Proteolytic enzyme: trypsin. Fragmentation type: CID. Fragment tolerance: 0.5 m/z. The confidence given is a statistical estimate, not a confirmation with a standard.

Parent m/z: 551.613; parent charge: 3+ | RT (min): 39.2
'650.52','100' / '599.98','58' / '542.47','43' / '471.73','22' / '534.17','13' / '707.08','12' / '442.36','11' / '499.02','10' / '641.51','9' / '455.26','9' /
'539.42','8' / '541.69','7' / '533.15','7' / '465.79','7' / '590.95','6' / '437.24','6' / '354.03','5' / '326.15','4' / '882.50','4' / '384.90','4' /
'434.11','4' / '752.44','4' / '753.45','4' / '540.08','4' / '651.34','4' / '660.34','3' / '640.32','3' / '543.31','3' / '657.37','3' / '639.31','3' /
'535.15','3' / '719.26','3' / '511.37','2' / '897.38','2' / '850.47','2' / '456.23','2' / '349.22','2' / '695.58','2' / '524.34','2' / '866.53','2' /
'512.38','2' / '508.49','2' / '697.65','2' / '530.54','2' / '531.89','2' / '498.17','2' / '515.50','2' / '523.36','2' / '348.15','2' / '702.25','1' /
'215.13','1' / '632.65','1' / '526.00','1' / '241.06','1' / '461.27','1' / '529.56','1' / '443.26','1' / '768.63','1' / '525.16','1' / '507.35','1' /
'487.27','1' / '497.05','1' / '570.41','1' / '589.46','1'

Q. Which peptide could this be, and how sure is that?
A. {"[Gln->pyro-Glu]-QEITDSIDASHAVKR": "firm, 99%"}

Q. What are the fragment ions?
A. 650.52: y12++, 599.98: y11++, 542.47: y10++, 471.73: y13+++, 707.08: y13++, 442.36: y8++, 499.02: y9++, 641.51: y12-H2O++, 455.26: b4, 437.24: b4-H2O, 354.03: b3, 326.15: a3, 384.90: y7++, 640.32: b6-NH3, 657.37: b6, 639.31: b6-H2O, 456.23: b4 isotope, 349.22: y6++

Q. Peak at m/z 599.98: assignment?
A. m/z 599.98 = y11++; the last 11 residues (DSIDASHAVKR), charge 2+.

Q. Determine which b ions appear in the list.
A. b3, b4 and b6.

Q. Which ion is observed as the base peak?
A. The ion observed at m/z 650.52 is y12++. It represents the last 12 residues (TDSIDASHAVKR), charge 2+.